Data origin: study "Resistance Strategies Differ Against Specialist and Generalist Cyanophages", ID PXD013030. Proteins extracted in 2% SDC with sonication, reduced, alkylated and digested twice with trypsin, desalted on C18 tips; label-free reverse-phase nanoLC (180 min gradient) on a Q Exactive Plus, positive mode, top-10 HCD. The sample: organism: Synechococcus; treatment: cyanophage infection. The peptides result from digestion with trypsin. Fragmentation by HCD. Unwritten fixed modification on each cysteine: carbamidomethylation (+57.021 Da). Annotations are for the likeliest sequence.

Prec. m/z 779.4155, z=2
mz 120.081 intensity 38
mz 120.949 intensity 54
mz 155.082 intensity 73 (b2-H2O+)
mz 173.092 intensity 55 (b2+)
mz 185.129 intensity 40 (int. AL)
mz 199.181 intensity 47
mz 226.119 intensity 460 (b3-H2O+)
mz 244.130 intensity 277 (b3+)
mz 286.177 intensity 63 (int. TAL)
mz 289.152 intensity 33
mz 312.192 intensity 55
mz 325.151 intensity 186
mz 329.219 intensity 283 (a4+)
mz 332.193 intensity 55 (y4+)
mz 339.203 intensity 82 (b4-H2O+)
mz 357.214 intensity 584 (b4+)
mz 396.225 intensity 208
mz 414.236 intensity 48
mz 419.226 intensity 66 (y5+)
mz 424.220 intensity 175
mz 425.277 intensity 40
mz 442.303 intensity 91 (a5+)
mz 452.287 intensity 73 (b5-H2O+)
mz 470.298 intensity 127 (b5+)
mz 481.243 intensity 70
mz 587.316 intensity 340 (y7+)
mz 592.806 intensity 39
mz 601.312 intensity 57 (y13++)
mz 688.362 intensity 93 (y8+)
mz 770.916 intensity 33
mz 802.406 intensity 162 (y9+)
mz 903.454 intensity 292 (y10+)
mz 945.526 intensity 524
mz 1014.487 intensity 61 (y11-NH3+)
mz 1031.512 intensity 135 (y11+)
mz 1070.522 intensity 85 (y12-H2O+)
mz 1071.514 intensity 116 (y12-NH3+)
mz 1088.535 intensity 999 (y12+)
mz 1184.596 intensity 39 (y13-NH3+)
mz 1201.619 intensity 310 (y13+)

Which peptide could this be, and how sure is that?
1. ATALIGQTNTPASGGAK 99%

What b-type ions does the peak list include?
b2, b3, b4 and b5.

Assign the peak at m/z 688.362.
m/z 688.362 is y8+: the last 8 residues (TPASGGAK), charge 1+.